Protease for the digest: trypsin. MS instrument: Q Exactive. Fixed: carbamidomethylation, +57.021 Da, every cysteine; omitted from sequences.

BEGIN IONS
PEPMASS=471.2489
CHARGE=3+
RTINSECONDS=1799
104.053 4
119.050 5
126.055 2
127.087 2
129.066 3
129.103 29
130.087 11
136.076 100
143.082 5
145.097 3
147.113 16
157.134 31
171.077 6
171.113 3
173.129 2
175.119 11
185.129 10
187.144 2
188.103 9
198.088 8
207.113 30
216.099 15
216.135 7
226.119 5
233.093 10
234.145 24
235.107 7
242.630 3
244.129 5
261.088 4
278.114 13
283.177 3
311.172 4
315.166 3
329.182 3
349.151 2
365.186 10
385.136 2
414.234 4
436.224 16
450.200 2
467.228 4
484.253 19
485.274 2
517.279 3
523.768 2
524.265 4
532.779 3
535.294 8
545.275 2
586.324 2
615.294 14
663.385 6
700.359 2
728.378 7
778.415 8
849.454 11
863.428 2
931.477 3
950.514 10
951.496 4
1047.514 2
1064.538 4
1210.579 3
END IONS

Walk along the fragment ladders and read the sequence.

Precursor m/z 471.2489, charge 3+, neutral mass 1410.725 Da.

The y ions, taken from the C-terminus, build up from water plus a proton (19.018):
y1 147.113: +128.095 = K
y2 234.145: +87.032 = S
y3 365.186: +131.041 = M
y4 436.224: +71.038 = A
y5 535.294: +99.070 = V
y6 663.385: +128.091 = K
y7 778.415: +115.030 = D
y8 849.454: +71.039 = A
y10 1064.538: +215.084 = a gap that may be N + T, or Q + S (this step gives no order)
The whole peptide (MH+) lies 347.19 above the last y ion, matching a gap, left open

What the steps support is <gap 347.19><gap 215.084>ADKVAMSK; they leave the rest open.

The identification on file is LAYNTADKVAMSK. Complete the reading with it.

LAY accounts for the 347.19 gap (calc. 347.185).
NT accounts for the 215.084 gap (calc. 215.091).
Calculated mass 1410.718 Da; observed 1410.725 Da.

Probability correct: 99%
Peaks accounted for:
mz,ion
104.053,immonium M
129.103,y1-H2O+
130.087,y1-NH3+
136.076,immonium Y
147.113,y1+
157.134,a2+
171.113,int(VA)
185.129,b2+
207.113,int(AY-CO)
216.135,y2-H2O+
234.145,y2+
235.107,int(AY)
244.129,int(DK)
278.114,int(YN)
315.166,int(ADK)
349.151,int(AYN)
365.186,y3+
414.234,int(ADKV)
436.224,y4+
450.200,int(AYNT)
517.279,y5-H2O+
523.768,y10-H2O++
524.265,y10-NH3++
532.779,y10++
535.294,y5+
545.275,b5-H2O+
663.385,y6+
778.415,y7+
849.454,y8+
1047.514,y10-NH3+
1064.538,y10+
1210.579,y11-NH3+
Further peaks fit a co-eluting peptide: NTLMPPDR (2+), giving y1+ 175.119, b2+ 216.099, b3+ 329.182, y4+ 484.253, y5+ 615.294, y6+ 728.378